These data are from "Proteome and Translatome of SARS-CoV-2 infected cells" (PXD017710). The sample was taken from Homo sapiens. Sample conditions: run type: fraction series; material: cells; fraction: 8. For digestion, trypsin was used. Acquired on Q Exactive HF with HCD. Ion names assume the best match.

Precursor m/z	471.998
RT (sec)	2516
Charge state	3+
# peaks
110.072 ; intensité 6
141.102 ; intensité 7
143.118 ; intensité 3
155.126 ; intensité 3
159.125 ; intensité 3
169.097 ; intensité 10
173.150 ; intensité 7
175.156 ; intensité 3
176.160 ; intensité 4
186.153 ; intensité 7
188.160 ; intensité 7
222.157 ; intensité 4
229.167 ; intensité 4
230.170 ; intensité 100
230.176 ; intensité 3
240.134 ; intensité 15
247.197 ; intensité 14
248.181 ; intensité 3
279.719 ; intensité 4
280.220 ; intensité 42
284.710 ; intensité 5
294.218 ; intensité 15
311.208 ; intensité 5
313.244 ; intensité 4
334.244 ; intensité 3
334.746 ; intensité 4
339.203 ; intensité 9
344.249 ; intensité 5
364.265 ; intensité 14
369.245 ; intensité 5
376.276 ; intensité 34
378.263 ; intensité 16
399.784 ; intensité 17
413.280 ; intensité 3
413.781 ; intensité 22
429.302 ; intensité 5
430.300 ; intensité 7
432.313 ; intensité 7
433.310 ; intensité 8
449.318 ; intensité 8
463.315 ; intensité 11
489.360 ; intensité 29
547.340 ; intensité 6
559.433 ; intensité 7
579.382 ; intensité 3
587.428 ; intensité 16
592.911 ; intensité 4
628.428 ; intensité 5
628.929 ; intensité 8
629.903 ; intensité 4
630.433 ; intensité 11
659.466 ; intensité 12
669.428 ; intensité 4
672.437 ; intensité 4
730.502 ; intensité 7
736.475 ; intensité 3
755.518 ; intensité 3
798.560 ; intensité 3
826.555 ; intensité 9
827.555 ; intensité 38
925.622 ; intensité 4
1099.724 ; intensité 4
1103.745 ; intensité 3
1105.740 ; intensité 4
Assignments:
376.28  y1 +K(tmt)
489.36  y2 +L
659.47  y4 +AV
730.50  y5 +A
827.56  y6 +P
587.43  b1 +(tmt)-K(tmt)
294.22  b1(2+)
755.52  b3 +PA
378.26  b3(2+)
826.56  b4 +A
413.78  b4(2+)
925.62  b5 +V
463.32  b5(2+)
559.43  a1
798.56  a4
240.13  int PAA
339.20  int PAAV
230.17  cleaved tag
Peptide candidates:
1) (tmt)-K(tmt)PAAVLK(tmt), confident, 99%
PTMs: a TMT 6/10/11-plex tag on the N-terminus, a TMT 6/10/11-plex tag on K1 and a TMT 6/10/11-plex tag on K7 | Chemical formula: C58[13C]12H123N12[15N]3O14 | Matched intensity: 54% | Backbone bonds with an ion: 6 of 6 | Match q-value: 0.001 | Species: Homo sapiens | Precursor neutral mass: 1412.972 Da | Order not shown by the fragments: none